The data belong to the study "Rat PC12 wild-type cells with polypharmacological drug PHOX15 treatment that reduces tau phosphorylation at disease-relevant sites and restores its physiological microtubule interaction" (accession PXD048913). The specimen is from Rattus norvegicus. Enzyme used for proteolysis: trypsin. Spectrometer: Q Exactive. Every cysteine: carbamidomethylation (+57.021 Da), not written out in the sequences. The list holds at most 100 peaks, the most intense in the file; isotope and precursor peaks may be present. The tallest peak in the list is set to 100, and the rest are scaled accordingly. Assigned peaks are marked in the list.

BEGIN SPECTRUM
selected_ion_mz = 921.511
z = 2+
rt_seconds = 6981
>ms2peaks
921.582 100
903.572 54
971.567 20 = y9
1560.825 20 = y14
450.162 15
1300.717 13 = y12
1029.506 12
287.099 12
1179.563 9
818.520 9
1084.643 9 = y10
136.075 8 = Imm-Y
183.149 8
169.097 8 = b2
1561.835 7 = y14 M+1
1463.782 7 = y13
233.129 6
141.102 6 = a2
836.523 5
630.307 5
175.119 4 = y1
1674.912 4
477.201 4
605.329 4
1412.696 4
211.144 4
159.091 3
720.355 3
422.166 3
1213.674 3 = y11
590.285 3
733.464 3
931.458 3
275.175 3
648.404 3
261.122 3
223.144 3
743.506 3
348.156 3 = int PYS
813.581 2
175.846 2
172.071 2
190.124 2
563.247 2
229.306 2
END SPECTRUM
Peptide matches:
1. APLPYSEISGLNALQLR	very high, 99%
Modified residues: none | Formula: C83H136N22O25 | Share of listed intensity explained: 26% | Organism: Rattus norvegicus | Order taken from the database: A1-P2, S9-L16